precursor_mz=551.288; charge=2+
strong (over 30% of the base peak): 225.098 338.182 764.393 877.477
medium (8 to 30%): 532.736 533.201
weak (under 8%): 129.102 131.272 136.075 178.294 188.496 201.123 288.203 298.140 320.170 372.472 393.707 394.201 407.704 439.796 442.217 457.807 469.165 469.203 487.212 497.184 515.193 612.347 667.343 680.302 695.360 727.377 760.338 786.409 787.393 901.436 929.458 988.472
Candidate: SHLPSYELR 95%
Explained intensity: 70%
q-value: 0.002
Observed mass: 1100.561 Da
Specificity: one end was not made by the enzyme
Order not shown by the fragments: S1-H2, S5-E7, L8-R9
Assigned peaks: {"y2 +LR": 288.203, "y5 +SYE": 667.343, "y6 +P": 764.393, "y7 +L": 877.477, "b2 +SH": 225.098, "b3 +L": 338.182, "b3-H2O": 320.170, "imm Y": 136.075}

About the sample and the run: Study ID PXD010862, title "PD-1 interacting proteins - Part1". The sample analysed here came from Mus musculus. Short-term expanded CD4+ T cells were lysed in n-dodecyl-β-maltoside buffer. Affinity purification was on Strep-Tactin beads with D-biotin elution, then tryptic digestion. Analysis was on an Orbitrap Fusion Lumos using DDA HCD for the spectral library and SWATH-MS for quantification. Sample details: material: CD4+ effector T cells; extract: Strep-Tactin affinity purification of PD-1 complexes. Protease for the digest: trypsin. Acquired on Orbitrap Fusion Lumos. Fragment m/z values are singly charged equivalents where a charge could be assigned, and as recorded otherwise.